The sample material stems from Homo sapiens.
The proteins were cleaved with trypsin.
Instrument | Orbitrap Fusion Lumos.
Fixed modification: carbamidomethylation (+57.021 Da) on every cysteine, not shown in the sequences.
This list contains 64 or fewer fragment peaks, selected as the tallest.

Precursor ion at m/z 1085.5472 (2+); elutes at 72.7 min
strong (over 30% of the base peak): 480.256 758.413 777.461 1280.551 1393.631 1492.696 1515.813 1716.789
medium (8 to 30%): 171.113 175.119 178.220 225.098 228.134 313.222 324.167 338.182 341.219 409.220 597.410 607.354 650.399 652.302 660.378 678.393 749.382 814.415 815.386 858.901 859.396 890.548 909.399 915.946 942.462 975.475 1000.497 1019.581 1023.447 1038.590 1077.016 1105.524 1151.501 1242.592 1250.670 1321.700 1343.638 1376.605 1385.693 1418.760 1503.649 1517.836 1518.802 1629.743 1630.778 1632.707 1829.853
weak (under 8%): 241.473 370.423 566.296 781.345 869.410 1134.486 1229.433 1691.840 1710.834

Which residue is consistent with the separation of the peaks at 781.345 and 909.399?
The gap comes to 128.054. The residue that fits is glutamine (Q), residue mass 128.059.

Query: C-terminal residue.
Residue: arginine (R).

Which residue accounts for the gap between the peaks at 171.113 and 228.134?
Delta = 57.021; match: glycine (G) (residue mass 57.021).

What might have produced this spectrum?
AVGLISHVLEQNQEGDAAYR
Confidence: 0.99

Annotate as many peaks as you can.
ion	m/z
b2	171.113
y1	175.119
internal SH	225.098
b3	228.134
a4	313.222
internal SHV	324.167
y2	338.182
b4	341.219
y3	409.220
y4	480.256
a7	650.399
y6	652.302
b7-H2O	660.378
b7	678.393
b8	777.461
y7	781.345
y14++	815.386
y15++	858.901
y15++ 13C	859.396
b9	890.548
y8	909.399
y18++	1000.497
b10	1019.581
y9	1023.447
precursor-NH3++	1077.016
y10-NH3	1134.486
y10	1151.501
y11	1280.551
y12-NH3	1376.605
y12	1393.631
y13	1492.696
b14	1518.802
y14	1629.743
y15	1716.789
y16	1829.853
Apparently also in the isolation window: GSSCFECTHYQSFLEYR (2+), giving y7 942.462, y8 1105.524, b10 1229.433, y9 1242.592, y10 1343.638, y12 1632.707